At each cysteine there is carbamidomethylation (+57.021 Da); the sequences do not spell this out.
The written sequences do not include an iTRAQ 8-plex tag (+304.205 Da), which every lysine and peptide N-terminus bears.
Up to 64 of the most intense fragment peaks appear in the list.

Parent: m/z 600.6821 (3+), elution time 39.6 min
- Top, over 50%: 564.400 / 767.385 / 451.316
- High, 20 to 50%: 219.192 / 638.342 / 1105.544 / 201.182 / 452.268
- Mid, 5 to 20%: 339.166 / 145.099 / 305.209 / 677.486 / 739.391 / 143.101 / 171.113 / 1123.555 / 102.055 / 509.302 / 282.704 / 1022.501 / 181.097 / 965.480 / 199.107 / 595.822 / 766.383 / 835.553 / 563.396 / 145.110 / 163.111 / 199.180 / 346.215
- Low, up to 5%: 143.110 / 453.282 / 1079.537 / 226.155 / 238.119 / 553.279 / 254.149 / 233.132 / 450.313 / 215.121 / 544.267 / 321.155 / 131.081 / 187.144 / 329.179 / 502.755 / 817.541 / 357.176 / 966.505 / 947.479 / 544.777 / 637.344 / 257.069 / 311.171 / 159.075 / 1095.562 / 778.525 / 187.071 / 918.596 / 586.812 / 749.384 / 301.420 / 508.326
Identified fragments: 102.055 -> Imm-E, 131.081 -> int. TG-CO, 159.075 -> int. TG, 171.113 -> int. PT-CO, 181.097 -> int. PT-H2O, 187.071 -> int. GE, 199.107 -> int. PT, 282.704 -> y2 2+, 305.209 -> tag ion, 357.176 -> int. PTGT, 451.316 -> y1, 508.326 -> y7-H2O 2+, 509.302 -> b2, 564.400 -> y2, 638.342 -> b3, 677.486 -> y3, 739.391 -> a4, 767.385 -> b4, 778.525 -> y4, 817.541 -> y5-H2O, 835.553 -> y5, 918.596 -> y6-H2O, 947.479 -> b6-H2O, 965.480 -> b6, 1022.501 -> b7, 1095.562 -> a8, 1105.544 -> b8-H2O, 1123.555 -> b8
Peptide call: FGEEPTGTILK 99%
Modifications: only the fixed ones
Elemental formula: C68[13C]14H134N18[15N]2O24
Monoisotopic mass: 1799.0290 Da
Mass error: -2.5 ppm
Intensity explained: 65%
Bonds covered: 8 of 10
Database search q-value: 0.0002
Organism: Penaeus vannamei

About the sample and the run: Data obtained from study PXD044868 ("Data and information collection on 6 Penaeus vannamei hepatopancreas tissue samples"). Source organism: Penaeus vannamei. Sample conditions: material: hepatopancreas; treatment: white spot syndrome virus infection; time: 12 h post infection. Proteolysis was carried out with trypsin. Data were collected on Q Exactive HF.